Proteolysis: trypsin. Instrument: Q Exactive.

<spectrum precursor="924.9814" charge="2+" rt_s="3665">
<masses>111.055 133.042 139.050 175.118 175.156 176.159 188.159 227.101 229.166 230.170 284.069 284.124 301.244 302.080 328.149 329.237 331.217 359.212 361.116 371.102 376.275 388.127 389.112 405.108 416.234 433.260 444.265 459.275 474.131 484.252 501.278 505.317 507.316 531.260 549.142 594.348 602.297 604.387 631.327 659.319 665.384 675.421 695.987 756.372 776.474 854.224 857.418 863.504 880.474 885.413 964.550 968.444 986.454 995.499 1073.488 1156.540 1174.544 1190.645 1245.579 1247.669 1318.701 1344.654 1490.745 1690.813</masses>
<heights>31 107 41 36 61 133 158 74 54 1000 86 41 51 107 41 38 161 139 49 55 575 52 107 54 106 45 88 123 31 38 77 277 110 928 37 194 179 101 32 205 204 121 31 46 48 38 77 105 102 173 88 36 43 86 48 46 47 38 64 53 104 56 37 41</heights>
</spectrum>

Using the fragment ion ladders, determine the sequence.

Precursor record: m/z 924.9814 | charge 2+ | neutral mass 1847.948 Da.

y series from the C-terminal end, starting value H2O + H+ (19.018):
y1 376.275: +357.257 = K(+229.16)
y2 505.317: +129.042 = E
y3 604.387: +99.070 = V
y4 675.421: +71.034 = A
y5 776.474: +101.053 = T
y6 863.504: +87.030 = S
y7 964.550: +101.046 = T
y9 1190.645: +226.095 = a gap, perhaps E + P
y10 1247.669: +57.024 = G
y11 1318.701: +71.032 = A
y13 1490.745: +172.044 = a gap, perhaps D + G
Subtracting the last y ion from MH+: 358.21 = E with the terminal +229.16

b ladder from the N-terminus, baseline proton = 1.007:
b1 359.212: +358.205 = E with the terminal +229.16
b2 416.234: +57.022 = G
b3 531.260: +115.026 = D
b4 602.297: +71.037 = A
b5 659.319: +57.022 = G
b6 756.372: +97.053 = P
b7 885.413: +129.041 = E
b8 986.454: +101.041 = T
b9 1073.488: +87.034 = S
b10 1174.544: +101.056 = T
b11 1245.579: +71.035 = A
b12 1344.654: +99.075 = V
Going from the last b ion to the whole peptide (MH+ minus water): 486.29 = a gap, perhaps E + K(+229.16)

matched_peptide = (tmt)-EGDAGPETSTAVEK(tmt); calculated_mass = 1847.952 Da.

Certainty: confident, 99%
Ions assigned:
- int PE, 227.101
- whole tag, 230.170
- int GPE, 284.124
- int PET, 328.149
- a1, 331.217
- b1, 359.212
- y1, 376.275
- b2, 416.234
- y2, 505.317
- b3, 531.260
- b4, 602.297
- y3, 604.387
- a5, 631.327
- b5, 659.319
- y4, 675.421
- b6, 756.372
- y5, 776.474
- a7, 857.418
- y6, 863.504
- b7, 885.413
- y7, 964.550
- b8-H2O, 968.444
- b8, 986.454
- b9, 1073.488
- b10-H2O, 1156.540
- b10, 1174.544
- y9, 1190.645
- b11, 1245.579
- y10, 1247.669
- y11, 1318.701
- b12, 1344.654
- y13, 1490.745